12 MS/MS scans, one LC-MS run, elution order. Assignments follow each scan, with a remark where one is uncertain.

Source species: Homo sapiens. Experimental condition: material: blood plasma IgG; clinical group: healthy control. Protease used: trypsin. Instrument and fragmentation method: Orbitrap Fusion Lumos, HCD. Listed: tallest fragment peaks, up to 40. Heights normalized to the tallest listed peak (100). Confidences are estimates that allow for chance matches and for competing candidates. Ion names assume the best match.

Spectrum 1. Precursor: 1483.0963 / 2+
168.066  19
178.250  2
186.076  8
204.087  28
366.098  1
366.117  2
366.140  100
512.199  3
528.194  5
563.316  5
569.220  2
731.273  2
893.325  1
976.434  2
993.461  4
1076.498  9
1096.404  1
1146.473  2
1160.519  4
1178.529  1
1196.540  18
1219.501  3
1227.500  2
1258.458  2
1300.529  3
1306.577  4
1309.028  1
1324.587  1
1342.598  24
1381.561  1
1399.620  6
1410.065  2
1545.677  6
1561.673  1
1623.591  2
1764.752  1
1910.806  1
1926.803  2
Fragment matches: nothing assigned
Sequence: none found

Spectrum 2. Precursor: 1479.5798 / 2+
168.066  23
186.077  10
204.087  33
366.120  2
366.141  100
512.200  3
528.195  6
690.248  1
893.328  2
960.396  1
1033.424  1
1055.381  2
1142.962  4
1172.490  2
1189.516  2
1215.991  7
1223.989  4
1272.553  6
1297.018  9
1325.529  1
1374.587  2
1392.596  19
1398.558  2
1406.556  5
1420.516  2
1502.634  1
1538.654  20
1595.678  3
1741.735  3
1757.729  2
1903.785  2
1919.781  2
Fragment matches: nothing assigned
Sequence: unknown

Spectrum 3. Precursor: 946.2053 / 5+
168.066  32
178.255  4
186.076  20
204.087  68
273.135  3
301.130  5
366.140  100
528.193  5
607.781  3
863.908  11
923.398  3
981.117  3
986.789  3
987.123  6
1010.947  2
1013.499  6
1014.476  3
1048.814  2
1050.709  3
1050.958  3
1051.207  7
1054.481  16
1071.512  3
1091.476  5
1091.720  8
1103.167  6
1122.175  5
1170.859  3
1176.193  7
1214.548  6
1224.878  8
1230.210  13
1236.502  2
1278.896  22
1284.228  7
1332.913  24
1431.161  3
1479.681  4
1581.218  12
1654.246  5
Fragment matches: y7 at 923.398 | y10 at 1214.548 | y10²⁺ at 607.781 | y14²⁺ at 863.908 | y17²⁺ at 1013.499 | b2 at 301.130 | a2 at 273.135 | ox HexNAc-2H2O at 168.066 | ox HexNAc-H2O at 186.076 | ox HexNAc at 204.087 | ox HexHexNAc at 366.140 | ox Hex2HexNAc at 528.193 | Y0³⁺ at 986.789 | Y1³⁺ at 1054.481 | Y1+Fuc³⁺ at 1103.167 | Y2³⁺ at 1122.175 | Y2+Fuc³⁺ at 1170.859 | Y3³⁺ at 1176.193 | Y4³⁺ at 1230.210 | Y5³⁺ at 1284.228 | Y0²⁺ at 1479.681 | Y1²⁺ at 1581.218 | Y1+Fuc²⁺ at 1654.246 | Y0³⁺ iso1 at 987.123
Sequence: HYTN[+1768.6395]SSQDVTVPC[+57.0215]RVPPPPPC[+57.0215]C[+57.0215]HPR
Posterior probability: 0.90
Other candidates: none
Calculated monoisotopic mass: 4725.9879 Da
Matched intensity: 77%

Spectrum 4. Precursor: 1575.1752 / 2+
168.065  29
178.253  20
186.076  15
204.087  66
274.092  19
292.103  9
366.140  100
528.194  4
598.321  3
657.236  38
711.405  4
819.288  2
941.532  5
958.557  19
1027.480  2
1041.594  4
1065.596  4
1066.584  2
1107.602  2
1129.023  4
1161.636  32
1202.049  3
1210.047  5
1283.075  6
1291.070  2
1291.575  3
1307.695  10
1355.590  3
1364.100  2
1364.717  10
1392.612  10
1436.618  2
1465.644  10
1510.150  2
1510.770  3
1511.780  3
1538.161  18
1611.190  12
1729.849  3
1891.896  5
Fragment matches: b6 at 598.321 | b7 at 711.405 | ox HexNAc-2H2O at 168.065 | ox HexNAc-H2O at 186.076 | ox HexNAc at 204.087 | ox NeuAc-H2O at 274.092 | ox NeuAc at 292.103 | ox HexHexNAc at 366.140 | ox Hex2HexNAc at 528.194 | ox HexHexNAcNeuAc at 657.236 | Y0 at 958.557 | Y1 at 1161.636 | Y1+Fuc at 1307.695 | Y2 at 1364.717 | Y2+Fuc at 1510.770 | Y2+Fuc iso1 at 1511.780
Sequence: TPLTAN[+2188.7775]ITK picked at isotope +2
Posterior probability: 0.90
Other candidates: none
Calculated monoisotopic mass: 3146.3270 Da
Matched intensity: 73%

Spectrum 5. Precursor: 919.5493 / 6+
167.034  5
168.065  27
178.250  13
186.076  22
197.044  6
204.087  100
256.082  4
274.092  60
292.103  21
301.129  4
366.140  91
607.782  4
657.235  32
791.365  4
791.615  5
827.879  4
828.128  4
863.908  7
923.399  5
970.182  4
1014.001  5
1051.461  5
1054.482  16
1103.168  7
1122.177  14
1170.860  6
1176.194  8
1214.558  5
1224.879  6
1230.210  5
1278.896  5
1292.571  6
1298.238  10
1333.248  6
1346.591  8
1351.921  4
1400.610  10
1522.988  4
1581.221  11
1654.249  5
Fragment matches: nothing assigned
Sequence: not identified

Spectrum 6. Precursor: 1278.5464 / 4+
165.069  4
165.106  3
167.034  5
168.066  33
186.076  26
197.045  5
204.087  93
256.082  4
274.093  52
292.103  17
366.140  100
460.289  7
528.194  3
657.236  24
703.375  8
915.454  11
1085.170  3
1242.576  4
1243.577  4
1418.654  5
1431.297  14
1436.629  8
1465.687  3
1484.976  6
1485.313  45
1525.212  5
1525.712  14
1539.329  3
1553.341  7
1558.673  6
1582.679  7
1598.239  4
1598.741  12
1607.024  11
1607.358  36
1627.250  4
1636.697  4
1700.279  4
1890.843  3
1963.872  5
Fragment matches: nothing assigned
Sequence: no reliable match

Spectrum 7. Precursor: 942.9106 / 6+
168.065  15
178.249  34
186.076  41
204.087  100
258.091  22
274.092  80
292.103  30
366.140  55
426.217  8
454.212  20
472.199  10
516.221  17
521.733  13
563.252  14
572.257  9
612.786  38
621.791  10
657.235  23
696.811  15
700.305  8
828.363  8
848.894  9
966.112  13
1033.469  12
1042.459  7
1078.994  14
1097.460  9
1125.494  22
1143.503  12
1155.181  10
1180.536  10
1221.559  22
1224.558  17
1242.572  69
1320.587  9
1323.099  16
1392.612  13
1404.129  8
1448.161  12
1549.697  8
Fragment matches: nothing assigned
Sequence: no confident match

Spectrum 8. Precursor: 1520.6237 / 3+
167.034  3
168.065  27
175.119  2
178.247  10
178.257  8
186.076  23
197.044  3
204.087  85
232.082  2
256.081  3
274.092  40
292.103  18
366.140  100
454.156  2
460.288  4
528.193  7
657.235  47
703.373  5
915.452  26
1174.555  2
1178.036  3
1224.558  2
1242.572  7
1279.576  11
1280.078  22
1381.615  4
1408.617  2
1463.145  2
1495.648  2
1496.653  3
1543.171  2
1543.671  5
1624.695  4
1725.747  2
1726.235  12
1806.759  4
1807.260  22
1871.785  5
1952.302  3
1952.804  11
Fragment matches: y1 at 175.119 | y4 at 460.288 | y6 at 703.373 | y8 at 915.452 | y10 at 1174.555 | y12 at 1408.617 | y13 at 1495.648 | ox HexNAc-2H2O at 168.065 | ox HexNAc-H2O at 186.076 | ox HexNAc at 204.087 | ox NeuAc-H2O at 274.092 | ox NeuAc at 292.103 | ox HexHexNAc at 366.140 | ox Hex2HexNAc at 528.193 | ox HexHexNAcNeuAc at 657.235 | Y0²⁺ at 1178.036 | Y1²⁺ at 1279.576 | Y4²⁺ at 1543.171 | Y1²⁺ iso1 at 1280.078 | y13 iso1 at 1496.653 | Y4²⁺ iso1 at 1543.671
Sequence: GLTFQQN[+2204.7724]ASSM[+15.9949]C[+57.0215]VPDQDTAIR
Posterior probability: 0.90
Other candidates: none
Calculated monoisotopic mass: 4558.8355 Da
Matched intensity: 80%

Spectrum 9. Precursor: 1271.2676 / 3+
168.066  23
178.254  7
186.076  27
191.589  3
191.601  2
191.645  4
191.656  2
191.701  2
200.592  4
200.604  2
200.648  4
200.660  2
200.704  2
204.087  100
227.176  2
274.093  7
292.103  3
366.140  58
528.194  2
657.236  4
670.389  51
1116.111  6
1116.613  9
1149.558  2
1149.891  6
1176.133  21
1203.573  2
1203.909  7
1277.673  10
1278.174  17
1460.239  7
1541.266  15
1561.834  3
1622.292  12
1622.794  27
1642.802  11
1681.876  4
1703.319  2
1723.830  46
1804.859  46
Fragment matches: nothing assigned
Sequence: not identified

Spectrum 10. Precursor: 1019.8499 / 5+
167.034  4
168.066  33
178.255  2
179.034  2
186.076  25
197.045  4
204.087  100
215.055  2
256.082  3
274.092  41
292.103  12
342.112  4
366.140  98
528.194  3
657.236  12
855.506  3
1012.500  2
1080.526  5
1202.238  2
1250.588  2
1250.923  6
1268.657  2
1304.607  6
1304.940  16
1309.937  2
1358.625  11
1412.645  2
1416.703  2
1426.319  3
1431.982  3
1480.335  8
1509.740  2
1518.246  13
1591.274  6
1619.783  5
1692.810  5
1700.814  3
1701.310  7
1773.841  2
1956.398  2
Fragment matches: nothing assigned
Sequence: not identified

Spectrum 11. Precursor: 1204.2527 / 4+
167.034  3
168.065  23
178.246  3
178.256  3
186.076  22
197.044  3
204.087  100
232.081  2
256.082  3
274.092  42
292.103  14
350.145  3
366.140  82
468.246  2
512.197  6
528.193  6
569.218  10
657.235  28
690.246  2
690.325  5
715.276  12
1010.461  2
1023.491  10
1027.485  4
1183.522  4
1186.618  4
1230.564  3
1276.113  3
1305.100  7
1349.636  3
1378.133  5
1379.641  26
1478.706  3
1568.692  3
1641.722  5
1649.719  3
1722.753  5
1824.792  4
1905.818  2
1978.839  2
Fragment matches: y9 at 1023.491 | y10 at 1183.522 | y12 at 1379.641 | y12²⁺ at 690.325 | y13 at 1478.706 | b9 at 1027.485 | b9-NH3 at 1010.461 | ox HexNAc-2H2O at 168.065 | ox HexNAc-H2O at 186.076 | ox HexNAc at 204.087 | ox NeuAc-H2O at 274.092 | ox NeuAc at 292.103 | ox HexHexNAc at 366.140 | ox Hex2HexNAc at 528.193 | ox HexHexNAcNeuAc at 657.235 | Y1²⁺ at 1305.100 | Y4²⁺ at 1568.692 | Y5²⁺ at 1649.719 | internal PQLE at 468.246
Sequence: NVSC[+57.0215]PQLEVPVC[+57.0215]PSGFQLSC[+57.0215]K, glycosylated (about 2408 Da of glycan, composition uncertain)
Posterior probability: 0.90
Other candidates: none

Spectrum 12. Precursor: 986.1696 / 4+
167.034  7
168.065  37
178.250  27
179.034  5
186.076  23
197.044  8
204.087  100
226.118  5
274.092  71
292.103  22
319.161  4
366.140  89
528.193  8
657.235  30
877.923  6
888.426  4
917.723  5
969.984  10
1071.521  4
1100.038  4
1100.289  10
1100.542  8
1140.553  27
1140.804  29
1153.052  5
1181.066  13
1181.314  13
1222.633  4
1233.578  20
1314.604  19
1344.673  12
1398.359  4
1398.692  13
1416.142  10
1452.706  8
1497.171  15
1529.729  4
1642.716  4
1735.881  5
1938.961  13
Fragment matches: nothing assigned
Sequence: not identified